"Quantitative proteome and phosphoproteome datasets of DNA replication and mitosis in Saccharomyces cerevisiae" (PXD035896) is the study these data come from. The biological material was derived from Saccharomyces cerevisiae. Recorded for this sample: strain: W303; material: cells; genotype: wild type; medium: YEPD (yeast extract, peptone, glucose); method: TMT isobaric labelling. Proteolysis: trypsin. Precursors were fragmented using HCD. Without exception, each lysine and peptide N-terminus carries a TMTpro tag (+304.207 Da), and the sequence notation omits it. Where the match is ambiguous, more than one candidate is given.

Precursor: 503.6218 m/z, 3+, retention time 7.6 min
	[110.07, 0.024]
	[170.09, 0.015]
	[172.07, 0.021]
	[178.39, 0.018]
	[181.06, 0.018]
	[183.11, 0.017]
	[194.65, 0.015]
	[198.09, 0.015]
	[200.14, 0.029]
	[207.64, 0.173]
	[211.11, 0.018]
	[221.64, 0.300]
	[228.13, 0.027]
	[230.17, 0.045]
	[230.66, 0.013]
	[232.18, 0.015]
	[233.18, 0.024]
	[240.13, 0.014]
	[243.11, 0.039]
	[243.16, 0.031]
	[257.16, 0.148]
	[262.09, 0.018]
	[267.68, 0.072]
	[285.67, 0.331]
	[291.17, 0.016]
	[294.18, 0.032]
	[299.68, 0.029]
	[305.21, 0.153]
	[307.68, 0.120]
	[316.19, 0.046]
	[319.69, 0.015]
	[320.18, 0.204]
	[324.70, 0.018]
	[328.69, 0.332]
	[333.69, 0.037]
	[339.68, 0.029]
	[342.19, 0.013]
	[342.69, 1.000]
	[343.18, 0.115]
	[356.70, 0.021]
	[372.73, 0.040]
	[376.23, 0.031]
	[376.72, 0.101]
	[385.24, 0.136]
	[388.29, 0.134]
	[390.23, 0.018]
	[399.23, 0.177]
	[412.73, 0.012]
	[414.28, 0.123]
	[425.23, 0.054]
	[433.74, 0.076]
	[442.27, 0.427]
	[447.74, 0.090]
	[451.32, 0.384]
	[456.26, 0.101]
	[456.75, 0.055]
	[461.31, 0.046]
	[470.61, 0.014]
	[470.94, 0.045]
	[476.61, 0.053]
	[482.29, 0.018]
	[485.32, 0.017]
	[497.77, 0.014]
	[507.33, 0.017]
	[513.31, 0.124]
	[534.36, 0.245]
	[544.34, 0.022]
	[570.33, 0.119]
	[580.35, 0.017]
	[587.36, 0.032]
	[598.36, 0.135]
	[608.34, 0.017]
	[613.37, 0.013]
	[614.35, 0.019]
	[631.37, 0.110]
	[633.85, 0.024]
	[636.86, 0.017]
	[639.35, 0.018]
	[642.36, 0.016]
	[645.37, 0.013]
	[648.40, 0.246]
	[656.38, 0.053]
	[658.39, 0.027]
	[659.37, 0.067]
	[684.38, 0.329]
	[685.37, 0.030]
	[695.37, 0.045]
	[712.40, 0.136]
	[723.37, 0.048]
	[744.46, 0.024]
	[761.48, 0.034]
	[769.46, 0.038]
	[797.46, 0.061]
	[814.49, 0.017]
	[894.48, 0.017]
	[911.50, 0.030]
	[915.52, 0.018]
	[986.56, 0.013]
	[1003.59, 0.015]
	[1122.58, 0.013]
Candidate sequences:
#1 HAGNLNM[Oxidation]K | 99%
Modifications: oxidation on M7
Monoisotopic mass: 1507.8426 Da
Explained intensity: 66%
Source protein: Protein disulfide-isomerase (PDI1, P17967)
Residues: 301-308
Protein's organism: Saccharomyces cerevisiae
Measured neutral mass: 1507.844 Da
Fragment assignments: b4^2 = 342.69, b1 = 442.27, y1 = 451.32, b3^2 = 285.67, b4 = 684.38, b1^2 = 221.64, y3-CH4SO = 648.40, y2-CH4SO = 534.36, b5^2 = 399.23, cleaved tag = 305.21, b2^2 = 257.16, y3 = 712.40, y2 = 598.36, b2 = 513.31, a1 = 414.28, b3 = 570.33, b6^2 = 456.26, b6-NH3^2 = 447.74, y2-CH4SO^2 = 267.68, b5 = 797.46, a4 = 656.38, y3-NH3 = 695.37, int AGN = 243.11, a5 = 769.46, b4-H2O^2 = 333.69, y4-CH4SO = 761.48, b6 = 911.50, int NL-CO = 200.14, y2^2 = 299.68, int NL = 228.13, immonium H = 110.07, y3^2 = 356.70, int GN = 172.07, b5-H2O^2 = 390.23, y3-CH4SO^2 = 324.70, int NM[Oxidation] = 262.09, p-CH4SO^3 = 482.29, a2 = 485.32, y2-H2O = 580.35, b6-NH3 = 894.48, y2-NH3^2 = 291.17, y7-CH4SO = 1003.59